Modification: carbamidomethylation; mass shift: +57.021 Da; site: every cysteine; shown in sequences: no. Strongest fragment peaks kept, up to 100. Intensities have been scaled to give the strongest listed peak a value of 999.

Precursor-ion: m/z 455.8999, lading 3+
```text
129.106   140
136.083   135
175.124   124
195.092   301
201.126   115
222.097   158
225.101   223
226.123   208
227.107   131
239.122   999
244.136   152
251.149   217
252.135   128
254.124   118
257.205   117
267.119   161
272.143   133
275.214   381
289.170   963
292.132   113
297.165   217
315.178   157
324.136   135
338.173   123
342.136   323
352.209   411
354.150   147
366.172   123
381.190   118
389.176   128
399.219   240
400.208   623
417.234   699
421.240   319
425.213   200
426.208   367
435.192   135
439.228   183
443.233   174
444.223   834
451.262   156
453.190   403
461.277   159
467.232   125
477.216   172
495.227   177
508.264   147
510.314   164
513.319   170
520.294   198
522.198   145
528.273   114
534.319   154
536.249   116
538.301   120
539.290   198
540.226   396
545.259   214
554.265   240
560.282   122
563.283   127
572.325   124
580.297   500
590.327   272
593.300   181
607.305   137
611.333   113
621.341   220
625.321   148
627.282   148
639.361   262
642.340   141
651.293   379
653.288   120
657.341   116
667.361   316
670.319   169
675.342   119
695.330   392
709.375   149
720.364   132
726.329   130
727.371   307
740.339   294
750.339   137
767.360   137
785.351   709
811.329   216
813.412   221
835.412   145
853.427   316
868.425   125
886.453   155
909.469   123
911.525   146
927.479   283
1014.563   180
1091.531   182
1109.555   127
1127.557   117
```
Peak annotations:
* 275.214 = y2
* 461.277 = y4
* 590.327 = y5
* 727.371 = y6
* 927.479 = y8
* 1014.563 = y9
* 239.122 = b2
* 352.209 = b3
* 439.228 = b4
* 639.361 = b6
* 1091.531 = b10
* 129.106 = y1-18
* 257.205 = y2-18
* 572.325 = y5-18
* 709.375 = y6-18
* 909.469 = y8-18
* 1109.555 = y10-18
* 421.240 = b4-18
* 534.319 = b5-18
* 621.341 = b6-18
* 444.223 = b8-18(2+)
* 315.178 = internal ADK
* 354.150 = internal SHE
* 467.232 = internal LSHE
Match: THLSLSHEADKK, 99%
Modifications: none
Molecular formula: C58H96N18O20
Theoretical neutral mass: 1364.7048 Da
Matched intensity: 28%
Organism: Sparus aurata
Neutral mass: 1364.678 Da
Stretches of unproven order: T1-H2, L5-S6, A9-D10

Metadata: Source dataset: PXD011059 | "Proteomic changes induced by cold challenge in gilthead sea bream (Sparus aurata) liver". The biological material was derived from Sparus aurata. Liver lysed in urea/thiourea/CHAPS buffer with TissueLyser; filter-aided sample preparation (reduction, alkylation, trypsin); nanoLC (NanoAcquity) coupled to Q-TOF Ultima MS/MS; Sequest-HT in Proteome Discoverer; label-free quantification. Sample conditions: material: liver (pool of three fish); time: t2 (end of 4-week cold maintenance at 11 °C); medium: experimental feed formulation; setting: recirculating aquaculture system tanks; extract: urea/thiourea/CHAPS protein extract, filter-aided tryptic digest. The digestion used trypsin. Acquired on Q-Tof Ultima.